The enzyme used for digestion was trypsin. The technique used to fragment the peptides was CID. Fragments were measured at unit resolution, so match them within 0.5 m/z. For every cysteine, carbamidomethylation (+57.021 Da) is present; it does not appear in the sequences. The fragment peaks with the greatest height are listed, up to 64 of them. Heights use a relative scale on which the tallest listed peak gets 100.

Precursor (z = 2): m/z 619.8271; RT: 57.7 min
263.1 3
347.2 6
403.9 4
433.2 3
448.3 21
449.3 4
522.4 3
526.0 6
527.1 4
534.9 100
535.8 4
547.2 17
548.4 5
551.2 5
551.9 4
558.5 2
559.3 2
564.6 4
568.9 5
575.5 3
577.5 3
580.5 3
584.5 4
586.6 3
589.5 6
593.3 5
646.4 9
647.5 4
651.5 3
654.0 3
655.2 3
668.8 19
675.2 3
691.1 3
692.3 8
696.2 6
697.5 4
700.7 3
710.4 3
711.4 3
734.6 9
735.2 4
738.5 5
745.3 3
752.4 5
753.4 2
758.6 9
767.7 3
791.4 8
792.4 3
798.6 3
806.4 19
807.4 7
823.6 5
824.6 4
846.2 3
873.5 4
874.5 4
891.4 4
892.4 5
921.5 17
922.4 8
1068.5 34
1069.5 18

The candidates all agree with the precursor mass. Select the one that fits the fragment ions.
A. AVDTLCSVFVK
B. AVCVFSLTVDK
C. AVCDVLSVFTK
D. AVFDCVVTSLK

D; AVFDCVVTSLK. b and y ions with a match: 4 for A, 5 for B, 5 for C and 15 for D.

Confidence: 0.99
Interpreted peaks: {"534.9": "y9++", "1068.5": "y9", "448.3": "y4", "806.4": "y7", "1069.5": "y9 13C", "547.2": "y5", "921.5": "y8", "646.4": "y6", "922.4": "y8 13C", "791.4": "b7", "692.3": "b6", "807.4": "y7 13C", "347.2": "y3", "548.4": "y5 13C", "593.3": "b5", "892.4": "b8", "647.5": "y6 13C", "449.3": "y4 13C", "792.4": "b7 13C", "433.2": "b4"}